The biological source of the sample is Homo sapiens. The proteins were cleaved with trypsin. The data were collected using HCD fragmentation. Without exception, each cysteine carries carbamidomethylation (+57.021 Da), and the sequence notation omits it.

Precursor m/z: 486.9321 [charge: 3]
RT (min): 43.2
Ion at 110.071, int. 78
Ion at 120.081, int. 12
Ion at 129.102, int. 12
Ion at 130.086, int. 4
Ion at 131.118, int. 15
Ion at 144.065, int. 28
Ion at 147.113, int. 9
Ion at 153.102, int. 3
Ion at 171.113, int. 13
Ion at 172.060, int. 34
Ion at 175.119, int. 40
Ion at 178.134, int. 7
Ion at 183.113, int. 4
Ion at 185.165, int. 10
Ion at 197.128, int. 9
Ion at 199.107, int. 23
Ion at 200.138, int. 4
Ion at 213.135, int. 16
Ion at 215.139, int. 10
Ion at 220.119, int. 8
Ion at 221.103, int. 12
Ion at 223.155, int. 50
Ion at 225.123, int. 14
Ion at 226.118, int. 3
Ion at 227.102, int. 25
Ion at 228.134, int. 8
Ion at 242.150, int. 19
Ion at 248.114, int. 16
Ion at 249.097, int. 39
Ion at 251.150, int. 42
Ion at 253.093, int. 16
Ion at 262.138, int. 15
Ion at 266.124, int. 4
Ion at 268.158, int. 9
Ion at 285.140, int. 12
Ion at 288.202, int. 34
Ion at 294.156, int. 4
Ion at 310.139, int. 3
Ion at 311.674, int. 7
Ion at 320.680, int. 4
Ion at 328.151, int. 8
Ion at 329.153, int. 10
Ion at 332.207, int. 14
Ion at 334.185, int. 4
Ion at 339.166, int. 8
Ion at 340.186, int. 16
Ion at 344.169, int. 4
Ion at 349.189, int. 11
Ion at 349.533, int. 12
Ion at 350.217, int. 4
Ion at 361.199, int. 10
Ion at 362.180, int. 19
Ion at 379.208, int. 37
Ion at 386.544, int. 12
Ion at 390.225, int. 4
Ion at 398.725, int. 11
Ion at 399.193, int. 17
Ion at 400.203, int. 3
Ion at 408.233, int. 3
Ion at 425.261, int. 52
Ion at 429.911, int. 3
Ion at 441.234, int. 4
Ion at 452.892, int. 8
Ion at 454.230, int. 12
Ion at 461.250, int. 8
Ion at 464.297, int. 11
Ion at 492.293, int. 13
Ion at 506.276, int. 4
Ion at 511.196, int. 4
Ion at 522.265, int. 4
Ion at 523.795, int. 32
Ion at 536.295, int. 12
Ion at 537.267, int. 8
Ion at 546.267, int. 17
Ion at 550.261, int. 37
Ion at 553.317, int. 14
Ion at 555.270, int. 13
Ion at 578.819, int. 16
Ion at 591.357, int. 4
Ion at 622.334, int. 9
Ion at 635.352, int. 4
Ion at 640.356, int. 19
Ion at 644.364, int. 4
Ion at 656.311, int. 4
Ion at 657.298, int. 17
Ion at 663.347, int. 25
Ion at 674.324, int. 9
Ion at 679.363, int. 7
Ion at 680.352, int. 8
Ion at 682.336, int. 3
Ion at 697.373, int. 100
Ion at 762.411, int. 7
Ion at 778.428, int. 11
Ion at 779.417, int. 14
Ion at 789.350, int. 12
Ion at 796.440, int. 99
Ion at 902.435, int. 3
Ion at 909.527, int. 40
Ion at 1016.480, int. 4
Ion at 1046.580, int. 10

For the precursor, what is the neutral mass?
A neutral mass of 1457.774 Da follows from (m/z − 1.00728) × 3.

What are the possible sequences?
(+42.01)-ELQHIVGSQHIR (99%)

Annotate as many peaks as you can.
697.373 [y(6)], 796.440 [y(7)], 110.071 [imm. H], 425.261 [y(3)], 223.155 [int. HI-CO], 251.150 [int. HI], 909.527 [y(8)], 175.119 [y(1)], 550.261 [b(4)], 379.208 [int. LQH], 288.202 [y(2)], 172.060 [b(1)], 523.795 [y(9)++], 144.065 [a(1)], 663.347 [b(5)], 640.356 [y(5)], 242.150 [int. LQ], 213.135 [y(3)++], 340.186 [y(6)-H2O++], 578.819 [y(10)-H2O++], 779.417 [y(7)-NH3], 553.317 [y(4)], 492.293 [int. LQHI], 349.533 [y(9)+++], 536.295 [y(4)-NH3], 285.140 [b(2)], 778.428 [y(7)-H2O], 398.725 [y(7)++], 349.189 [y(6)++], 1046.580 [y(9)], 622.334 [y(5)-H2O], 680.352 [y(6)-NH3], 762.411 [b(6)], 679.363 [y(6)-H2O], 311.674 [y(5)-H2O++], 635.352 [y(11)-H2O++], 320.680 [y(5)++], 266.124 [int. QH], 350.217 [int. HIV], 522.265 [a(4)], 644.364 [y(11)++], 408.233 [y(3)-NH3], 429.911 [y(11)+++]